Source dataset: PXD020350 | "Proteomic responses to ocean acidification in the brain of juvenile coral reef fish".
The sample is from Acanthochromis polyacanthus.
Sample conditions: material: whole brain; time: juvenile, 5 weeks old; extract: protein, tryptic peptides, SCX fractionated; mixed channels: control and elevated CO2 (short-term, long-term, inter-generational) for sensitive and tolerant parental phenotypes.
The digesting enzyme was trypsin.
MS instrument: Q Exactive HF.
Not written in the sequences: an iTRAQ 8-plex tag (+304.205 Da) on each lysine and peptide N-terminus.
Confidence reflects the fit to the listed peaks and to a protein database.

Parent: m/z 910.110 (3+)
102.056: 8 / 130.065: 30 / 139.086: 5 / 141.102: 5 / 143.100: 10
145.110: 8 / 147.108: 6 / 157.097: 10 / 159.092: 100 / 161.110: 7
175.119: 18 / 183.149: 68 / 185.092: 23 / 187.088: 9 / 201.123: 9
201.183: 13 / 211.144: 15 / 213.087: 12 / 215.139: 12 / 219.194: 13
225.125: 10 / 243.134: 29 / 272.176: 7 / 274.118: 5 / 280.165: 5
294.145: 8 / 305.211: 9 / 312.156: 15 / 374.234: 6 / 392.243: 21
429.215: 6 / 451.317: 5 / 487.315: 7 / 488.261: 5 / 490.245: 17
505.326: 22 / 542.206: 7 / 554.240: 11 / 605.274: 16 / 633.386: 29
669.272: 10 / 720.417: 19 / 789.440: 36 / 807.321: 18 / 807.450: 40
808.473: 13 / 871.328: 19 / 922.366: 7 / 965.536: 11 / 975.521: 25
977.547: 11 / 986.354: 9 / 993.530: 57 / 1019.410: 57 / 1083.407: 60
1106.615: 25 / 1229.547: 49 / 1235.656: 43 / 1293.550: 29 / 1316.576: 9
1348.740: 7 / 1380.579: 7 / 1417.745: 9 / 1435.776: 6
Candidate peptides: {"SIQSSWIELSPIPDSDDM[+15.9949]TMR": "50%", "SIQSSWIELSPIPDSDDMTM[+15.9949]R": "45%"}
Matched peaks, assuming the first:
m/z 102.056: imm(E)
m/z 157.097: internal SP-CO
m/z 159.092: imm(W)
m/z 175.119: y1
m/z 183.149: internal PI-CO
m/z 185.092: internal SP
m/z 201.123: internal LS
m/z 211.144: internal PI
m/z 213.087: internal PD
m/z 215.139: internal IE-CO
m/z 225.125: internal IE-H2O
m/z 243.134: internal IE
m/z 274.118: internal SW
m/z 305.211: tag ion
m/z 392.243: b1
m/z 429.215: internal WIE
m/z 487.315: b2-H2O
m/z 490.245: y4-CH4SO
m/z 505.326: b2
m/z 542.206: y9 2+
m/z 554.240: y4
m/z 605.274: y5-CH4SO
m/z 633.386: b3
m/z 669.272: y5
m/z 720.417: b4
m/z 789.440: b5-H2O
m/z 807.450: b5
m/z 871.328: y7
m/z 965.536: a6
m/z 975.521: b6-H2O
m/z 986.354: y8
m/z 993.530: b6
m/z 1019.410: y9-CH4SO
m/z 1083.407: y9
m/z 1106.615: b7
m/z 1229.547: y11-CH4SO
m/z 1235.656: b8
m/z 1293.550: y11
m/z 1316.576: y12-CH4SO
m/z 1348.740: b9
m/z 1380.579: y12
m/z 1435.776: b10